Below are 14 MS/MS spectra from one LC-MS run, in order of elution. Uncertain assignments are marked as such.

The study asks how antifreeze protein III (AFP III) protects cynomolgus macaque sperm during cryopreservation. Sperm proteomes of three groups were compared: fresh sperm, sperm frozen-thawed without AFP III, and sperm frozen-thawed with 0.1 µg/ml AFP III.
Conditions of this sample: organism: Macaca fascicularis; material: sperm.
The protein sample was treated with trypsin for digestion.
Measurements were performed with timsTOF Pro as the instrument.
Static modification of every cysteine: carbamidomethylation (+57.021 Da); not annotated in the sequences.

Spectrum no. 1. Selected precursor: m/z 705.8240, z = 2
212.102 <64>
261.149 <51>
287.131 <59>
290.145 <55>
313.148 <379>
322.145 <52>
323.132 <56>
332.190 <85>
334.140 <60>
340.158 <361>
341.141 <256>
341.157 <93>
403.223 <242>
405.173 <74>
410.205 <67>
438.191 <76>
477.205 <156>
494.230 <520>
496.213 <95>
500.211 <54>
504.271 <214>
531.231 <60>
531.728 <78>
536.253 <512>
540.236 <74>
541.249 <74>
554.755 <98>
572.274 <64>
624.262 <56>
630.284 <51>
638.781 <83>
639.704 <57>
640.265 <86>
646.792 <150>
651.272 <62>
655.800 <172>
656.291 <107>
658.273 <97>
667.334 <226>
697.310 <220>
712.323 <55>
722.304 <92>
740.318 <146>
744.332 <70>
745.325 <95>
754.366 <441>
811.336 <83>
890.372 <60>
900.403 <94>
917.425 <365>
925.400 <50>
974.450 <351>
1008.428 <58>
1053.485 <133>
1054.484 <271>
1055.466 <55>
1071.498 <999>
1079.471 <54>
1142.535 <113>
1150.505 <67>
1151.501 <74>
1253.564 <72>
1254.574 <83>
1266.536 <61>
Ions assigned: 1071.50: y10; 494.23: b6; 536.25: y10++; 754.37: y7; 917.43: y8; 340.16: b4; 974.45: y9; 1054.48: y10-NH3; 403.22: y4; 667.33: y6; 697.31: precursor-NH3++; 504.27: y5; 655.80: y13-NH3++; 477.21: b6-NH3; 1053.49: y10-H2O; 1142.54: y11; 900.40: y8-NH3; 640.27: b7-NH3; 332.19: y3; 1254.57: y12-NH3 isotope; 1151.50: b12 isotope; 405.17: int PGYS; 1253.56: y12-NH3; 1150.51: b12; 1008.43: b10; 323.13: b4-NH3; 1079.47: b11; 322.15: b4-H2O; 261.15: y2
Potential peptides: {"T(-h2o)GQAPGYSYTAANK": 0.85, "anything else": 0.15}
Molecular formula: C62H91N17O21
Order not fixed by the main ion series: T1-Q3, N13-K14

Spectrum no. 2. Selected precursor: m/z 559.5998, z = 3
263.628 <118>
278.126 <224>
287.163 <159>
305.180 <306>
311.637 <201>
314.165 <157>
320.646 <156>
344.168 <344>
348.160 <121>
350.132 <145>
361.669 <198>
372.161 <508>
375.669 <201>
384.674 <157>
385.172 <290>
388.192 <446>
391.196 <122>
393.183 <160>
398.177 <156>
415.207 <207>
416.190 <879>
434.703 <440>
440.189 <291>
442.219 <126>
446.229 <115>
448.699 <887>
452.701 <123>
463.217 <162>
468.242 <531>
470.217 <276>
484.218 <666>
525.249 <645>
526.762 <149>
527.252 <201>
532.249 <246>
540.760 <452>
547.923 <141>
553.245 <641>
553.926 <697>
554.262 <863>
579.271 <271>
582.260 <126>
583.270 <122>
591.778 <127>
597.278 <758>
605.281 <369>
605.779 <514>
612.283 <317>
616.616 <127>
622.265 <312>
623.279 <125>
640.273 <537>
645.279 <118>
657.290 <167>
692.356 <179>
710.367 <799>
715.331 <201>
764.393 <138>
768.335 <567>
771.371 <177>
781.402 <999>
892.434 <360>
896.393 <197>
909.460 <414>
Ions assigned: 781.40: y7; 448.70: b8++; 416.19: b4; 554.26: y10-NH3++; 710.37: y6; 597.28: y5; 553.93: precursor-NH3+++; 484.22: b9++; 525.25: a5; 553.25: b5; 768.34: b7; 640.27: b6; 468.24: y4; 605.78: b11++ isotope; 372.16: int FHS; 540.76: b10++; 388.19: a4; 909.46: y8; 605.28: b11++; 892.43: y8-NH3; 612.28: a6; 622.27: b6-H2O; 305.18: y3; 440.19: b8-NH3++; 579.27: y5-H2O; 532.25: b10-NH3++; 375.67: b7-H2O++; 715.33: b13++; 311.64: b6-H2O++; 896.39: b8; 692.36: y6-H2O; 463.22: int LEYG; 384.67: b7++; 320.65: b6++; 398.18: b4-H2O; 350.13: int EYG; 446.23: y8-H2O++
Potential peptides: {"QGT(-h2o)FHSQQALEYGTK": 0.60, "QGTFHS(-h2o)QQALEYGTK": 0.20, "anything else": 0.20}
The fragments leave the site open.

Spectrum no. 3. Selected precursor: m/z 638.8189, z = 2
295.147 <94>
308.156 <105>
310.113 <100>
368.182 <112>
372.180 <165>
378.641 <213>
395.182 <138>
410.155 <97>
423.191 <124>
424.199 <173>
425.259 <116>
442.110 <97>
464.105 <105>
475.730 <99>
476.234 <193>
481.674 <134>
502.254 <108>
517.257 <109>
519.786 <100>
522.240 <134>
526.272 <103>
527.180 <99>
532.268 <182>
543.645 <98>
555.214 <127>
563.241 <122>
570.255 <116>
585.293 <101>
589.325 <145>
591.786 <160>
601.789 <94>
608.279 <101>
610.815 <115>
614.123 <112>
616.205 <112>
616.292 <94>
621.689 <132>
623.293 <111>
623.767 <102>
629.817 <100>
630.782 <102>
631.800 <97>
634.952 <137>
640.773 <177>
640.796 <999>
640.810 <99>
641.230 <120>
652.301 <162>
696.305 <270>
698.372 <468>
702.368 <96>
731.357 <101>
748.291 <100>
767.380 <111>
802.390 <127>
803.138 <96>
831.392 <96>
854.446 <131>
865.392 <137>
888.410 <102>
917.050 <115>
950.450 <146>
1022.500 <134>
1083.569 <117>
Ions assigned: nothing assigned
Potential peptides: none found

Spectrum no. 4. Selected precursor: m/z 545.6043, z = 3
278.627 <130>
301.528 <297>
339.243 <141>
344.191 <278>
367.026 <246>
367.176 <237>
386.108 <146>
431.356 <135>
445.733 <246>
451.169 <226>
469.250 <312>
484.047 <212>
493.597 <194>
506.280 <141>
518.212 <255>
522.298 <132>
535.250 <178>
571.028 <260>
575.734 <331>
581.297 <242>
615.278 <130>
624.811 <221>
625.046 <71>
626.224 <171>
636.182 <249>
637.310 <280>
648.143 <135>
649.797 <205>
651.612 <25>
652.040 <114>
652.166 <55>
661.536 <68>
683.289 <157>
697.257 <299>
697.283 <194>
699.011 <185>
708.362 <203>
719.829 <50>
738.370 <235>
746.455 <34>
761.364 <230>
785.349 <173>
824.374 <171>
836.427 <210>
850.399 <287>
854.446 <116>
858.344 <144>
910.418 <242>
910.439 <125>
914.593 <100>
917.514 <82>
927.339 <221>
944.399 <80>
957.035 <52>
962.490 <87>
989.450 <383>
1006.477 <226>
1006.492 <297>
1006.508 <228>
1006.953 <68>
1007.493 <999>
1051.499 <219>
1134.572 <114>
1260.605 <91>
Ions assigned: 989.45: y9-NH3; 1006.49: y9; 738.37: y6; 761.36: y14++; 624.81: y11++; 708.36: b7-H2O; 522.30: y4; 1134.57: y10; 1260.61: b12
Potential peptides: {"IGDTNKPGNTDFSIR": 0.99}
Molecular formula: C69H111N21O25
Order not fixed by the main ion series: G2-T4, P7-N9, T10-D11, S13-R15

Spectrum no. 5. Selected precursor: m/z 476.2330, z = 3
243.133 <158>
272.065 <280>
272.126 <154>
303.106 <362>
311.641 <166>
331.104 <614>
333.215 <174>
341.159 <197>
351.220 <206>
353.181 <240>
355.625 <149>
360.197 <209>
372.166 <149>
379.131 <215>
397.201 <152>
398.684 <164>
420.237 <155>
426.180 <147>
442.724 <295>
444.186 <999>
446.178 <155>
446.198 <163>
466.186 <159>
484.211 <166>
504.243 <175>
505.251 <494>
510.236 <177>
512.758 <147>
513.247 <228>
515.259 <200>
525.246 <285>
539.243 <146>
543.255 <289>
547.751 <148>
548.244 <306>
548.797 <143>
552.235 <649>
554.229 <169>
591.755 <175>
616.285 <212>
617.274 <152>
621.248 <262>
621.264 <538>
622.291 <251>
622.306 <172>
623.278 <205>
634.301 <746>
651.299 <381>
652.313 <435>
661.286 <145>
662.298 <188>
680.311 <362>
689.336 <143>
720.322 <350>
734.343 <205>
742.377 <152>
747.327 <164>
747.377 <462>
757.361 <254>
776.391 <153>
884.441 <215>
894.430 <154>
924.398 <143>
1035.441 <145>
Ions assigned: 444.19: b4; 634.30: y6; 331.10: b3; 505.25: y5; 747.38: y7; 652.31: a6; 303.11: a3; 680.31: b6; 442.72: y8++; 543.26: b5; 525.25: b5-H2O; 884.44: y8; 616.29: y6-H2O; 515.26: a5; 662.30: b6-H2O; 333.22: y3; 397.20: b7++; 617.27: y6-NH3; 547.75: b10++; 426.18: b4-H2O; 548.80: y10++
Potential peptides: {"ST(-h2o)CLVHIEGDSVK": 0.55, "S(-h2o)TCLVHIEGDSVK": 0.35}
The fragments leave the site open.

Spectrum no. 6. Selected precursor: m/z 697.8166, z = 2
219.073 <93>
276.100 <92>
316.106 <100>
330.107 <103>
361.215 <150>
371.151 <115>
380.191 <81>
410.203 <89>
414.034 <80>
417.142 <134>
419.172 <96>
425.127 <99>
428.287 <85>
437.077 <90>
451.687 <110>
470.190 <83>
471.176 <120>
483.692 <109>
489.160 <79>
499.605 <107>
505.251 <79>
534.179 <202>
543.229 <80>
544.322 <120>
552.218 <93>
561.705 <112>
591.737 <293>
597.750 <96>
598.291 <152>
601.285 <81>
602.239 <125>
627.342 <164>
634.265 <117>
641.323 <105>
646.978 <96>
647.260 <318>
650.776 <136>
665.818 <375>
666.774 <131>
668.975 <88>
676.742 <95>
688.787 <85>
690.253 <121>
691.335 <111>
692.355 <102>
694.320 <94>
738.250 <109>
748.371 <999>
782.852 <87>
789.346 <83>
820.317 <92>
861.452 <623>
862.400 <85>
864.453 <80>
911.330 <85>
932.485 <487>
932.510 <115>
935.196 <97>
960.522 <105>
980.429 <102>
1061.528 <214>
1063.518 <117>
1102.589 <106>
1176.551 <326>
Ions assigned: 748.37: y7; 861.45: y8; 932.49: y9; 665.82: precursor-CH4SO++; 1176.55: y11; 647.26: b6; 1061.53: y10; 534.18: b5; 361.22: y3; 691.34: y6; 219.07: b2
Potential peptides: {"M(ox)ADEALGCGLVSR": 0.99}
Molecular formula: C55H95N17O21S2
Order not fixed by the main ion series: M1-A2, C8-L10, V11-R13

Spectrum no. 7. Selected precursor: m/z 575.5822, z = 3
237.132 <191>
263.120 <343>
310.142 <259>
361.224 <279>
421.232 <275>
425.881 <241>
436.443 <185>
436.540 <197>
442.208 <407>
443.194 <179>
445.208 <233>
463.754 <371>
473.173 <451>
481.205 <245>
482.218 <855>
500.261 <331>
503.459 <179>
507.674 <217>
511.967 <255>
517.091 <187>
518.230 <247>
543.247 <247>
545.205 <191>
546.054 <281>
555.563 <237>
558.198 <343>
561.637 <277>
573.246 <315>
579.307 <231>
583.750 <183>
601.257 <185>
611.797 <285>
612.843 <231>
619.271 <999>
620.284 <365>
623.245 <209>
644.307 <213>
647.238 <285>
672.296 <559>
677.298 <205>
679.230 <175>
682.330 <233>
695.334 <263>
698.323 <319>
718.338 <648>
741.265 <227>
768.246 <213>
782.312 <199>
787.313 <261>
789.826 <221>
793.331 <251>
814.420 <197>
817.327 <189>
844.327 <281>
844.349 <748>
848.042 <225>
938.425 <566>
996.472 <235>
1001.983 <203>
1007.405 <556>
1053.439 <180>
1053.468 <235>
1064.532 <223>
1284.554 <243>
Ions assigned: 482.22: b9++
Potential peptides: {"SVKSDEESTDADSEPK picked at isotope +1": 0.40, "anything else": 0.60}

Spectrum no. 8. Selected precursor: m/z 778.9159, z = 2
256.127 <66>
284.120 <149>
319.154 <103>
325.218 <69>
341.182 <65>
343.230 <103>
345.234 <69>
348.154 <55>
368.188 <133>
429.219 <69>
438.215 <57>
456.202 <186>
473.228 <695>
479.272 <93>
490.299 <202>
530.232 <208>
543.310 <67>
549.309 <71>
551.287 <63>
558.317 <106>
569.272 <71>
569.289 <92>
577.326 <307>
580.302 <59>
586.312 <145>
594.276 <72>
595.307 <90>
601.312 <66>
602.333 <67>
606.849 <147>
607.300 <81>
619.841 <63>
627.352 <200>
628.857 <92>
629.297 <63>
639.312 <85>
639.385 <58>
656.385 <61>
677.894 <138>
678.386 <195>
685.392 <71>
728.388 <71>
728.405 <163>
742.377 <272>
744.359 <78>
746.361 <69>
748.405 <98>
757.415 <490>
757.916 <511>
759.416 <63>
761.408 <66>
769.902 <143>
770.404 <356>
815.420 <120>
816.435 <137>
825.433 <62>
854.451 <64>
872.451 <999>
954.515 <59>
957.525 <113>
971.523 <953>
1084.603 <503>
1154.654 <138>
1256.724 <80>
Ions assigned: 872.45: y8; 971.52: y9; 473.23: b4; 1084.60: y10; 770.40: precursor-NH3++; 490.30: y4; 627.35: y5; 456.20: b4-NH3; 728.41: y6; 284.12: b3-H2O; 586.31: b5; 769.90: precursor-H2O++; 677.89: y12++; 815.42: y7; 558.32: a5; 343.23: y3; 569.29: b5-NH3; 685.39: b6; 325.22: y3-H2O; 854.45: y8-H2O; 619.84: y11-NH3++; 954.52: y9-NH3
Potential peptides: {"DSVK(carb)IVGSTHFPVK": 0.90}
Molecular formula: C70H113N19O21
Order not fixed by the main ion series: D1-S2, V3-K4, P12-K14

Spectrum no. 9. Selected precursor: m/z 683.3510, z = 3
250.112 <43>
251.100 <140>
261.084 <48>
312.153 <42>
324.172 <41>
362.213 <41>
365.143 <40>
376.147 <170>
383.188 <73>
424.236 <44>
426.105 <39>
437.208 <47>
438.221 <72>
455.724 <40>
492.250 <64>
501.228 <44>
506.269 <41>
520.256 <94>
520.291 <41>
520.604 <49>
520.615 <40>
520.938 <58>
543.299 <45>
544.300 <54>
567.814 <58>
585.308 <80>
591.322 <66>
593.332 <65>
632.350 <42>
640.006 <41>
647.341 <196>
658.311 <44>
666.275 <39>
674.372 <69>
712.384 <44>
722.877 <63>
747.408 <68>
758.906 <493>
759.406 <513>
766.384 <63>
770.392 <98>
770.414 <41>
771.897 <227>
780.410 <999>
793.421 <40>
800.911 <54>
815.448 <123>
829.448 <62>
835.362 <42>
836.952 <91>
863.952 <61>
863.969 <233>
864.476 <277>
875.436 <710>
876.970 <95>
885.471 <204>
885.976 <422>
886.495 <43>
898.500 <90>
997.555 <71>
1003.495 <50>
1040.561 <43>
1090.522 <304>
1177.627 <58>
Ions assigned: nothing assigned
Potential peptides: not identified

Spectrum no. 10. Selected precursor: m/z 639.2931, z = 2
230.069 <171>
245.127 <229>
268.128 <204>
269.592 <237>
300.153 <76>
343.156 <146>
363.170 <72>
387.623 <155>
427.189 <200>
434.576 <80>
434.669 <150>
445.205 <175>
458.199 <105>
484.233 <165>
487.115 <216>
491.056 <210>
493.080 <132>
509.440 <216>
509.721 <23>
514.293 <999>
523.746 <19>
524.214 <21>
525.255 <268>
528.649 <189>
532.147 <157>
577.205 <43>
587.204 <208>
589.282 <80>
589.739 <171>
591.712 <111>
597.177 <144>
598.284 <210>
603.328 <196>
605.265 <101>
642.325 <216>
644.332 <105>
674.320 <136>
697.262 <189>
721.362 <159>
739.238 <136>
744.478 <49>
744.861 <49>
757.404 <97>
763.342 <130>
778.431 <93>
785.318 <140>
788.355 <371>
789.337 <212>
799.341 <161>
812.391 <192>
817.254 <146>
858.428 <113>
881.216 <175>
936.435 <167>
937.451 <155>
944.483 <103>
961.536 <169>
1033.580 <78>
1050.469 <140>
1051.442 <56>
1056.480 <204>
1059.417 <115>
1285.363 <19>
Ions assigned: 514.29: y4; 343.16: b3; 1050.47: y8; 674.32: y5
Potential peptides: {"INDFNCPEIR": 0.70, "anything else": 0.30}

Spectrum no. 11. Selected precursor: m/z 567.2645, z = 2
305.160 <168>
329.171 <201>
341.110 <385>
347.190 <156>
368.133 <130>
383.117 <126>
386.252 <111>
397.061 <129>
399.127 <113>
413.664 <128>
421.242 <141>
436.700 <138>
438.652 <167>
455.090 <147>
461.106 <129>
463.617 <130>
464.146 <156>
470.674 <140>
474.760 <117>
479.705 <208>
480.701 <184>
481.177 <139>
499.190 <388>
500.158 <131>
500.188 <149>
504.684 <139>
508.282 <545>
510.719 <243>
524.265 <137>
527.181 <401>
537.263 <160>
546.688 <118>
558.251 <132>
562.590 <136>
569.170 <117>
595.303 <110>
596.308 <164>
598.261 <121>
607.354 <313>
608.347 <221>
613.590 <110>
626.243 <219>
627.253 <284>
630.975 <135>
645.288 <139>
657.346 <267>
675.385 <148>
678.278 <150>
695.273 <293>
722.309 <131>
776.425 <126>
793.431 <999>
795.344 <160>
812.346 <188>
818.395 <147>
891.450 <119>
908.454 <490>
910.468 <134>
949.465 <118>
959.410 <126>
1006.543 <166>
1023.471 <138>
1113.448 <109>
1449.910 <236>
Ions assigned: 793.43: y6; 508.28: y4; 908.45: y7; 527.18: b4; 499.19: a4; 341.11: b3; 607.35: y5; 695.27: b6-H2O; 626.24: b5; 812.35: b7; 305.16: y2-NH3; 795.34: b7-NH3; 558.25: precursor-H2O++; 959.41: b8; 891.45: y7-NH3; 399.13: int D(-h2o)DW
Potential peptides: {"QD(-h2o)DWVSVFR": 0.80, "anything else": 0.20}

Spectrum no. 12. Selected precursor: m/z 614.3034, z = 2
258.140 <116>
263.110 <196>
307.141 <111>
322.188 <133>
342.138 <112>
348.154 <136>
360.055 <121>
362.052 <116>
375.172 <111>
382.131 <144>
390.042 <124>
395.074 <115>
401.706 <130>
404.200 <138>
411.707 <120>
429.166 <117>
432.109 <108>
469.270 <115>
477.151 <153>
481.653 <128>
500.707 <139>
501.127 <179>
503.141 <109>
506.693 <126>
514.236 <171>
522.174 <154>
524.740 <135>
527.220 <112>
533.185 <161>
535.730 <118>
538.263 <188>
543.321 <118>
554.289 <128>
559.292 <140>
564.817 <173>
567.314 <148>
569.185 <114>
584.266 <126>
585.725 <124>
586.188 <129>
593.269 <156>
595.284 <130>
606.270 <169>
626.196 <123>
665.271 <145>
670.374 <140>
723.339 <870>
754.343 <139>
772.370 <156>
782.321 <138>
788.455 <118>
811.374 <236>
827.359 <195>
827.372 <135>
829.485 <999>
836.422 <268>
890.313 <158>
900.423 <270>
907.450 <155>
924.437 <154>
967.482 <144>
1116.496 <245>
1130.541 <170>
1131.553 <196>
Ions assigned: 811.37: b7; 1131.55: y9 isotope; 1130.54: y9; 967.48: y8; 348.15: b3
Potential peptides: {"PYSPTQHLER": 0.55, "anything else": 0.45}

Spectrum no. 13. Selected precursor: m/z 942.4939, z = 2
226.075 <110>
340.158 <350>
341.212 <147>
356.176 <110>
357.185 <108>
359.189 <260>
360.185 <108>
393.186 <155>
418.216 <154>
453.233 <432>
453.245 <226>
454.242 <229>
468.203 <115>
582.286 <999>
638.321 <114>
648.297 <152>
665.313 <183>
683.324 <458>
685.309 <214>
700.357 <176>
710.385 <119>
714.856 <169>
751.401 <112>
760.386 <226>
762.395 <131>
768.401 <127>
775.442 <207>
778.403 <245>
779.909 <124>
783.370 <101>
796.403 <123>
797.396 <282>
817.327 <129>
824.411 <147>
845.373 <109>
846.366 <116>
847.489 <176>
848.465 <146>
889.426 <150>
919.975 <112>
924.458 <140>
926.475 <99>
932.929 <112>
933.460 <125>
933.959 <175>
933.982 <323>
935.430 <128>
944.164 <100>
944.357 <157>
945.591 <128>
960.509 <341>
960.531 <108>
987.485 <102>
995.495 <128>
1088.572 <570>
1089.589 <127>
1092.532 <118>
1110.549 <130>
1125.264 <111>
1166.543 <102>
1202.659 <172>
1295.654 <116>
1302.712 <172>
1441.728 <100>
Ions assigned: 582.29: b5; 1088.57: y10; 683.32: b6; 340.16: b3; 933.98: precursor-NH3++; 778.40: b7-H2O; 453.25: b4; 775.44: y7; 665.31: b6-H2O; 1302.71: y12; 924.46: b8; 796.40: b7; 1092.53: b10-NH3; 960.53: y9
Potential peptides: {"PQNIETLQNAGVMSLLR": 0.90}
Molecular formula: C80H138N24O26S
Order not fixed by the main ion series: P1-N3, N9-A10, G11-R17

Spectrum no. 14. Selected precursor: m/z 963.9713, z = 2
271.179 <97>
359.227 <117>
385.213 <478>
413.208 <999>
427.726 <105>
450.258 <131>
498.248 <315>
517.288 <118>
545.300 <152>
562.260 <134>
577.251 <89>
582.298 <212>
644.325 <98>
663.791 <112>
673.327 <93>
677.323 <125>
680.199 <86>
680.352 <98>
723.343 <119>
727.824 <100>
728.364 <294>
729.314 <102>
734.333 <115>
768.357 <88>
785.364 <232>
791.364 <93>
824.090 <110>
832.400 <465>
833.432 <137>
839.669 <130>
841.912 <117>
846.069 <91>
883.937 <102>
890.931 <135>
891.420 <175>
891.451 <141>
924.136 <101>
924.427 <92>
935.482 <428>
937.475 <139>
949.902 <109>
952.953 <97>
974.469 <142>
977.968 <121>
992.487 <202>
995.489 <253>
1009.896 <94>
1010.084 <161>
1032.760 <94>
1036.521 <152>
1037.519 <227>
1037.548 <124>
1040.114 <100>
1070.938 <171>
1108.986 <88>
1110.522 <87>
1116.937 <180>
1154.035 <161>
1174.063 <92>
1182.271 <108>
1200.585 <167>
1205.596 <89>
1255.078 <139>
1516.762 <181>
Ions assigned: 413.21: b6; 385.21: a6; 935.48: y9; 728.36: b9; 992.49: b11; 1036.52: y10; 974.47: b11-H2O; 891.45: b10; 677.32: int PAFYTP; 517.29: y5; 359.23: y3; 680.35: y6
Potential peptides: {"AGGAGVPAFYTPTGYGTLVQ": 0.90}
Molecular formula: C89H131N21O27
Order not fixed by the main ion series: A1-V6, P7-F9, P12-G14, G16-T17, L18-Q20